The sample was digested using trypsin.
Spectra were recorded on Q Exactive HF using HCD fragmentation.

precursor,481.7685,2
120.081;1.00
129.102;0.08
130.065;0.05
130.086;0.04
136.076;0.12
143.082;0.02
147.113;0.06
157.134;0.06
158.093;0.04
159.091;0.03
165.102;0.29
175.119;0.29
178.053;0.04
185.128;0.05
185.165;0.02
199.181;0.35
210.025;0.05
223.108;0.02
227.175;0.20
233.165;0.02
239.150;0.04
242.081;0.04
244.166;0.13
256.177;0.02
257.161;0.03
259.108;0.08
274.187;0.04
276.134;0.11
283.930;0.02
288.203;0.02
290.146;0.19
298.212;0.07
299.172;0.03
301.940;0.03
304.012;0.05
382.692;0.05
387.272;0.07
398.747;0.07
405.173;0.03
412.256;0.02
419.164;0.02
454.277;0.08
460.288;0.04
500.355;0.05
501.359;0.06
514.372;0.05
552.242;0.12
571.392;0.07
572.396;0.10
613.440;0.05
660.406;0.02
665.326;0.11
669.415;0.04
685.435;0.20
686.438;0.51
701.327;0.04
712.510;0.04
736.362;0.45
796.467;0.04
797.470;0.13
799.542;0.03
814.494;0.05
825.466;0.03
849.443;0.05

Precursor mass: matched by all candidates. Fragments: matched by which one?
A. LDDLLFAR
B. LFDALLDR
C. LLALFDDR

LLALFDDR, choice C. Matches (b and y ions) = 2 for A, 3 for B and 9 for C.

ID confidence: secure, 99%
Annotation:
- imm F, 120.081
- y6, 736.362
- a2, 199.181
- y1, 175.119
- b2, 227.175
- y2, 290.146
- y4, 552.242
- y5, 665.326
- b3, 298.212
- int(LA-CO), 157.134
- int(LA), 185.128
- y7, 849.443
- y1-NH3, 158.093
- y3, 405.173
Likely interfering peptide: FQNALLVR, 2+, precursor 480.78. Ions: y2 274.187, b2 276.134, y3 387.272, y4 500.355, y5 571.392, y6 685.435